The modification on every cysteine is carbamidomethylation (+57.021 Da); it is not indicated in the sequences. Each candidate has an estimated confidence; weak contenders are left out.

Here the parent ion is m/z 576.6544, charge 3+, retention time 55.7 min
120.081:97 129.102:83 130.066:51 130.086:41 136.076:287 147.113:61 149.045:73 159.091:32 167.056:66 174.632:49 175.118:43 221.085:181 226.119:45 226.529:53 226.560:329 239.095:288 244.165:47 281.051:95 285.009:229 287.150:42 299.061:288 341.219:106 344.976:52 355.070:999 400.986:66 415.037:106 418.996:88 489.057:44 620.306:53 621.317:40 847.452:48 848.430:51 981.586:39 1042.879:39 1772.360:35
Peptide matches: {"YGLIYHASLIGQAPPK": "very likely, 85%"}
Precursor mass error: +0.4 ppm
Bonds covered: 4 of 15
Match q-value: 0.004
Matched peaks:
120.081 97 unknown
129.102 83 y1-H2O+
130.066 51 unknown
130.086 41 y1-NH3+
136.076 287 Y immonium
147.113 61 y1+
149.045 73 unknown
159.091 32 unknown
167.056 66 unknown
174.632 49 unknown
175.118 43 unknown
221.085 181 unknown
226.119 45 unknown
226.529 53 unknown
226.560 329 unknown
239.095 288 unknown
244.165 47 y2+
281.051 95 unknown
285.009 229 unknown
287.150 42 unknown
299.061 288 unknown
341.219 106 y3+
344.976 52 unknown
355.070 999 unknown
400.986 66 unknown
415.037 106 unknown
418.996 88 unknown
489.057 44 unknown
620.306 53 unknown
621.317 40 unknown
847.452 48 unknown
848.430 51 unknown
981.586 39 y10+
1042.879 39 unknown
1772.360 35 unknown

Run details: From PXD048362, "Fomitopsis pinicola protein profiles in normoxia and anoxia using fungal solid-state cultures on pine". Sampled organism(s): Fomitopsis pinicola. The peptides come from proteins digested with trypsin. The instrument used was Orbitrap Exploris 480.